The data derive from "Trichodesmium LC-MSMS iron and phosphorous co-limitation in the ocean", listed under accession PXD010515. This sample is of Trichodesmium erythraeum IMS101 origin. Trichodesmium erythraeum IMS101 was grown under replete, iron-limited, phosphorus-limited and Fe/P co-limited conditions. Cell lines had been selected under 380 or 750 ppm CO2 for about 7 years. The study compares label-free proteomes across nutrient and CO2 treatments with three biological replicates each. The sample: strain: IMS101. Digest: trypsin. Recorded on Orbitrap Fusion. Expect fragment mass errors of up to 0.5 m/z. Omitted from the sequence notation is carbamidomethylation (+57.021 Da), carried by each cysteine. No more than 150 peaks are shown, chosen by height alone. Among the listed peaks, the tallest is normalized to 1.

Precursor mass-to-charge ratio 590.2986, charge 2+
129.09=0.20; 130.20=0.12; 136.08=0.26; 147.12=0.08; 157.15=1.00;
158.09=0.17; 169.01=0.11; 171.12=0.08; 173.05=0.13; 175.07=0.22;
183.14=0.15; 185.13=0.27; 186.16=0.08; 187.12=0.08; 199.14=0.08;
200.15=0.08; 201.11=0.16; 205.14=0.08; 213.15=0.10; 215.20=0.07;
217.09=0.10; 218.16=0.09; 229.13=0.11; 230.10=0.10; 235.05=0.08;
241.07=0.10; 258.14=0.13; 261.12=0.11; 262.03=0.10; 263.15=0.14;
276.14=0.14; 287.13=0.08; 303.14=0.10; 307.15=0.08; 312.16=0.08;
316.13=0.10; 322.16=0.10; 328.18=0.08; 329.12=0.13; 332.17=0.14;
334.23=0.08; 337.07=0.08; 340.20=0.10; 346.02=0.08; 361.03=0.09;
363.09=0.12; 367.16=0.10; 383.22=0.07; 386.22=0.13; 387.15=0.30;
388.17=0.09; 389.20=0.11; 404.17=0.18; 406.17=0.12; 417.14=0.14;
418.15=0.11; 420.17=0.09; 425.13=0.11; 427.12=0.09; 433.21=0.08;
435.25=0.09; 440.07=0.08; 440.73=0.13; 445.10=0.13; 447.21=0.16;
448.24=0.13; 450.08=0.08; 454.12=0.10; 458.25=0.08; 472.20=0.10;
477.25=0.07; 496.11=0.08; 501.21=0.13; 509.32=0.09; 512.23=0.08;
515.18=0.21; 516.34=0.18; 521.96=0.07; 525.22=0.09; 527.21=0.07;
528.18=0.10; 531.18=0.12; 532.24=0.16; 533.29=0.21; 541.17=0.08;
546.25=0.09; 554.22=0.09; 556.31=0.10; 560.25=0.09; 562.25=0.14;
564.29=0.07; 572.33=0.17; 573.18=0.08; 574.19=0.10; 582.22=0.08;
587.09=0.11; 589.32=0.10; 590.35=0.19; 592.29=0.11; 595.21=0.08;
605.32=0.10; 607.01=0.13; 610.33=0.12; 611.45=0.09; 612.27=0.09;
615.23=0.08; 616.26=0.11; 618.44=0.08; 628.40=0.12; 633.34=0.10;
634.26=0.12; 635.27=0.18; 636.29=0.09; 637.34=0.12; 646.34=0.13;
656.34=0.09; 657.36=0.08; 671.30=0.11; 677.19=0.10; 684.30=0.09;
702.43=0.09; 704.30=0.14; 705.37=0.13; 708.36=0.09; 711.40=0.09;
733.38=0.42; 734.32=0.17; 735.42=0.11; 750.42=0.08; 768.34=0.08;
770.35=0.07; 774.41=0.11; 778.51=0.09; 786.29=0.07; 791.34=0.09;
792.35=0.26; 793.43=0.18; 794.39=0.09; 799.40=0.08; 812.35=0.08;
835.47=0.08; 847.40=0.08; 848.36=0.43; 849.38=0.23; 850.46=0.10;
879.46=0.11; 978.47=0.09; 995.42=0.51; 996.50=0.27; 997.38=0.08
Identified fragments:
129.09,y(1)-18
147.12,y(1)
157.15,a(2)
185.13,b(2)
258.14,y(2)-18
276.14,y(2)
332.17,b(3)
386.22,y(3)-18
387.15,y(3)-17
388.17,y(3)-17 M+1
404.17,y(3)
447.21,b(4)
533.29,y(4)
646.34,y(5)
733.38,y(6)
734.32,y(6) M+1
848.36,y(7)
849.38,y(7) M+1
995.42,y(8)
996.50,y(8) M+1
Leading candidate: AIFDSLEQEK, near certain, 99%
Mods: none
Error: +0.6 ppm
Matched intensity: 27%
Residues the ladder does not order: A1-I2